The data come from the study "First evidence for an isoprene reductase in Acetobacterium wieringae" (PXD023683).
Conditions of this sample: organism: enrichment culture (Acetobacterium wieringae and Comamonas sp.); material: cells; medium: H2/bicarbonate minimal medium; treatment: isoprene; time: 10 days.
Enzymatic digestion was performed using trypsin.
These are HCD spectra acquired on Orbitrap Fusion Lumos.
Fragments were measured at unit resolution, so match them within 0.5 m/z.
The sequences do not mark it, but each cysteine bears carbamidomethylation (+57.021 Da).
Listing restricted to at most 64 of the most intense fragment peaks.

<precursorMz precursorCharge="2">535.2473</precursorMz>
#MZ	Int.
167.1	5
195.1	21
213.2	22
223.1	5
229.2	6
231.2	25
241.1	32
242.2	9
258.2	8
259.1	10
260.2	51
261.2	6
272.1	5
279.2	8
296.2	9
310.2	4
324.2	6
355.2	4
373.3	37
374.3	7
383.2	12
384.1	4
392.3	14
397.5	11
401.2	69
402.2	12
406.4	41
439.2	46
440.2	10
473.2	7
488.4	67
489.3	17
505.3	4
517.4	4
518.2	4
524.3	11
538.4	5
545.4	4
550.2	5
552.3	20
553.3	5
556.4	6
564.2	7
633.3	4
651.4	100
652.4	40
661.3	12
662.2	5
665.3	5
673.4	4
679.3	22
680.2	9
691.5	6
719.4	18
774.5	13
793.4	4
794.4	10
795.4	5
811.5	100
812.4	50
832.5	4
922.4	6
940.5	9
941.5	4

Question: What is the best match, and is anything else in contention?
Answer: EECYDILK
Confidence: 99%
Other contenders: none

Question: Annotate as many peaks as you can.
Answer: y_5 = 651.4, y_6 = 811.5, b_3-H2O = 401.2, y_4 = 488.4, y_2 = 260.2, y_6 13C = 812.4, y_6++ = 406.4, y_5 13C = 652.4, y_3 = 373.3, b_2-H2O = 241.1, a_2 = 231.2, b_5-H2O = 679.3, y_4 13C = 489.3, b_3-H2O 13C = 402.2, y_6-NH3 = 794.4, b_2 = 259.1, y_7 = 940.5, b_5-H2O 13C = 680.2, b_4-H2O = 564.2, y_3 13C = 374.3, y_7-H2O = 922.4, y_6-NH3 13C = 795.4, y_7 13C = 941.5, y_5-H2O = 633.3

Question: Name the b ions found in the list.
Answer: b2.